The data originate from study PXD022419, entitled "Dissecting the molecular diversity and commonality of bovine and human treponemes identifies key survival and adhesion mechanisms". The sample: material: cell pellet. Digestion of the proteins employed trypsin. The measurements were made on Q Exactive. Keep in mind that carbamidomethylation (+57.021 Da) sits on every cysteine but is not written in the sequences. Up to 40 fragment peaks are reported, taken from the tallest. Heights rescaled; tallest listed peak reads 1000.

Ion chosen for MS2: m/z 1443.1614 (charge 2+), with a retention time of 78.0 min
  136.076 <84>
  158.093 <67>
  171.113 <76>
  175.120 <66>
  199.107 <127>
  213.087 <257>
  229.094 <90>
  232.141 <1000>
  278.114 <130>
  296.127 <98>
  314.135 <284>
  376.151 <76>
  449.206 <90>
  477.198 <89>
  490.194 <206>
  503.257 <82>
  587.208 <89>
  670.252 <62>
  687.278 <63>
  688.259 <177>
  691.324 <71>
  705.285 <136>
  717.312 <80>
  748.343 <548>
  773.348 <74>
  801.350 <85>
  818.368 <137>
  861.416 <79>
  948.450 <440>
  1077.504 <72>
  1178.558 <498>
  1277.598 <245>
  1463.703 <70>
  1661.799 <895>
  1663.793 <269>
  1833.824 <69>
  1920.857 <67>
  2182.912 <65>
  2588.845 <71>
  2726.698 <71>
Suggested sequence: TPDYNNLFSGDPTWVTESIGGMGVDGR
Reliability: 0.99
Could also be: none
Calculated mass: 2884.2974 Da
Explained intensity: 89%
Bond coverage: 19 of 26
Protein: Formate acetyltransferase (pflB, A0AAE6IX37)
Measured neutral mass: 2884.308 Da
Ion assignments: [(175.120, "y1"), (232.141, "y2"), (503.257, "y5"), (691.324, "y7"), (748.343, "y8"), (861.416, "y9"), (948.450, "y10"), (1077.504, "y11"), (1178.558, "y12"), (1277.598, "y13"), (1463.703, "y14"), (1661.799, "y16"), (1833.824, "y18"), (1920.857, "y19"), (199.107, "b2"), (314.135, "b3"), (477.198, "b4"), (705.285, "b6"), (818.368, "b7"), (158.093, "y1-NH3"), (296.127, "b3-H2O"), (687.278, "b6-H2O"), (688.259, "b6-NH3"), (801.350, "b7-NH3"), (171.113, "a2"), (449.206, "a4"), (213.087, "internal-PD"), (229.094, "internal-NN"), (278.114, "internal-YN"), (376.151, "internal-PDY"), (490.194, "internal-PDYN"), (136.076, "immonium Y")]